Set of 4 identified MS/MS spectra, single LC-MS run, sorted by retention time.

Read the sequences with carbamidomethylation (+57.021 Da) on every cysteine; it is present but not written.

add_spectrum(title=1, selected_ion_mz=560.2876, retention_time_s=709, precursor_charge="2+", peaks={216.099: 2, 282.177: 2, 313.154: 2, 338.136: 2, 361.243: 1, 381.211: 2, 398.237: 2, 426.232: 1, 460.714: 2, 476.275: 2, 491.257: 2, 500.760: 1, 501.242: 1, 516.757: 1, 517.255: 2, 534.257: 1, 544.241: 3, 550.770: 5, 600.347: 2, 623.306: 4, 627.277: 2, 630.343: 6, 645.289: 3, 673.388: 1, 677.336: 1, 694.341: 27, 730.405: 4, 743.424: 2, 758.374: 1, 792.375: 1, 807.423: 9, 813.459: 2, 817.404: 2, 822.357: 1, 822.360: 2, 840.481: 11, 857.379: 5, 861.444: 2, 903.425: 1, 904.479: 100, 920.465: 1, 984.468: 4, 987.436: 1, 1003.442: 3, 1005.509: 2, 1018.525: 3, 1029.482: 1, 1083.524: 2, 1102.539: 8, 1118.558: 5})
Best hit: TNPIAM[+15.9949]DTIK, probability 99%
Modified residues: oxidation on M6
Explained intensity: 72%
From protein: Phosphoenolpyruvate carboxykinase [GTP] (pckG, B2URF0)
Residues: 333-342
Precursor neutral mass: 1118.561 Da
Assigned peaks:
| m/z | ion |
|---|---|
| 361.24 | y3 |
| 476.28 | y4 |
| 623.31 | y5 |
| 694.34 | y6 |
| 807.42 | y7 |
| 904.48 | y8 |
| 1018.53 | y9 |
| 216.10 | b2 |
| 313.15 | b3 |
| 426.23 | b4 |
| 630.34 | y6-64 |
| 743.42 | y7-64 |
| 840.48 | y8-64 |
| 500.76 | y9-18^2 |
| 501.24 | y9-17^2 |
| 627.28 | b6-17 |
| 398.24 | a4 |
| 544.24 | internal PIAM[+15.9949]D |
| 645.29 | internal PIAM[+15.9949]DT |

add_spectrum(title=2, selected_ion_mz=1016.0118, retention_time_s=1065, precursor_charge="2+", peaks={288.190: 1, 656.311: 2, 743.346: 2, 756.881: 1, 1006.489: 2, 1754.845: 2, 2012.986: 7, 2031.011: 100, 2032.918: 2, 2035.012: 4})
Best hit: YLNQHSLLEDSSQLDLR, probability 90%
Modified residues: none
Explained intensity: 87%
From protein: Organic solvent tolerance protein OstA-like protein (Amuc_1439, B2UKY8)
Residues: 704-720
Precursor neutral mass: 2030.009 Da
Assigned peaks:
| m/z | ion |
|---|---|
| 756.88 | y13^2 |
| 1754.85 | y15 |
| 656.31 | b5 |
| 743.35 | b6 |
| 2031.01 | p |

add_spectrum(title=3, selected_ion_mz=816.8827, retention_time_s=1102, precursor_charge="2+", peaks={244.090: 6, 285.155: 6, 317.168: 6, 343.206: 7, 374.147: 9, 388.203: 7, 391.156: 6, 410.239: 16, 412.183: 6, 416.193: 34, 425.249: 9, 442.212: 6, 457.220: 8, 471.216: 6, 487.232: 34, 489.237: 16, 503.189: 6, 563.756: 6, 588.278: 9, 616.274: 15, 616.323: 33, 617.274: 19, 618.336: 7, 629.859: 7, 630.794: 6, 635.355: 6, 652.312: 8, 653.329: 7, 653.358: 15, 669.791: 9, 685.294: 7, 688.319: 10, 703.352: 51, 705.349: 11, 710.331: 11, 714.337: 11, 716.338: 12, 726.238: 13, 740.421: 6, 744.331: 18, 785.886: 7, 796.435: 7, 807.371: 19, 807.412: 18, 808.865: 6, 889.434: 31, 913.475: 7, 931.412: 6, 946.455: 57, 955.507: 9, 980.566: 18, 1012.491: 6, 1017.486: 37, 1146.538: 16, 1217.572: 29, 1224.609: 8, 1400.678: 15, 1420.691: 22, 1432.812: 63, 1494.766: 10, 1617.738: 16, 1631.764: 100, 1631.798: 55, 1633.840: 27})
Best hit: ACAIAEAGWSPMNVR, probability 99%
Modified residues: only the fixed ones
Explained intensity: 36%
From protein: beta-N-acetylhexosaminidase (Amuc_2019, B2UP58)
Residues: 455-469
Precursor neutral mass: 1631.751 Da
Assigned peaks:
| m/z | ion |
|---|---|
| 616.32 | y5 |
| 703.35 | y6 |
| 889.43 | y7 |
| 946.46 | y8 |
| 1017.49 | y9 |
| 1146.54 | y10 |
| 1217.57 | y11 |
| 416.19 | b4 |
| 487.23 | b5 |
| 616.27 | b6 |
| 744.33 | b8 |
| 388.20 | a4 |
| 588.28 | a6 |
| 716.34 | a8 |
| 442.21 | internal PMNV |

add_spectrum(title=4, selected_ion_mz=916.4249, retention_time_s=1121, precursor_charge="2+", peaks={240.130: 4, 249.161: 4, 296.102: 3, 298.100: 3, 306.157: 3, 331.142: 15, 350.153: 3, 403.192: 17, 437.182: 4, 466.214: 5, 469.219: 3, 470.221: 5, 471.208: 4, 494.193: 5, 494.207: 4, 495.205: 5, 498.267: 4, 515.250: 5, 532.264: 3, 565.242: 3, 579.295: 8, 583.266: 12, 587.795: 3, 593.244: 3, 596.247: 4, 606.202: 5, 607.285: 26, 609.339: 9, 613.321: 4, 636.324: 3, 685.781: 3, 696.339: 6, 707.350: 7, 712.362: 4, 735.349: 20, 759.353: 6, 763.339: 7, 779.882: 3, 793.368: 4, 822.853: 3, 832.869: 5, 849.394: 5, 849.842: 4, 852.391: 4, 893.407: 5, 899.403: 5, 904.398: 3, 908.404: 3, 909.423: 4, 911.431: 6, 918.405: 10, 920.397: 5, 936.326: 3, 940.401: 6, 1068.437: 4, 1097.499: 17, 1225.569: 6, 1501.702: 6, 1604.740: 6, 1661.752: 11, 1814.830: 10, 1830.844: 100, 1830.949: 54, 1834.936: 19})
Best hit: GLCYLQGENTLNYMR, probability 99%
Modified residues: only the fixed ones
Explained intensity: 30%
From protein: 3'-phosphate/5'-hydroxy nucleic acid ligase (Amuc_0909, B2UQK6)
Residues: 200-214
Precursor neutral mass: 1830.835 Da
Assigned peaks:
| m/z | ion |
|---|---|
| 306.16 | y2 |
| 469.22 | y3 |
| 583.27 | y4 |
| 696.34 | y5 |
| 911.43 | y7 |
| 1097.50 | y9 |
| 1225.57 | y10 |
| 1501.70 | y12 |
| 1661.75 | y13 |
| 331.14 | b3 |
| 494.21 | b4 |
| 607.29 | b5 |
| 735.35 | b6 |
| 822.85 | y13-17^2 |
| 904.40 | b8-17 |
| 579.30 | a5 |
| 707.35 | a6 |
| 437.18 | internal LCY |
| 565.24 | internal CYLQ |

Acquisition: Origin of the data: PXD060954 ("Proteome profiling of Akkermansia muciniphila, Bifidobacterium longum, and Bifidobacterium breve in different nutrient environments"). The sample was taken from Akkermansia muciniphila ATCC BAA-835. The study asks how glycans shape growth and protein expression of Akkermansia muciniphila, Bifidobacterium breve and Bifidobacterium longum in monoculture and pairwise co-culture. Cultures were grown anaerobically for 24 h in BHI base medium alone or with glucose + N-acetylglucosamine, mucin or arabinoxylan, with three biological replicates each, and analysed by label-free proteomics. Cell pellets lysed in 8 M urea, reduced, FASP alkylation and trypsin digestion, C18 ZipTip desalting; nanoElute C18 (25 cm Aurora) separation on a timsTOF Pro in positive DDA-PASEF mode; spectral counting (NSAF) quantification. Conditions of this sample: strain: ATCC BAA-835; treatment: monoculture; medium: BHI base medium; material: cell pellet; time: 24 h. Digested with trypsin. Note that the instrument was timsTOF Pro.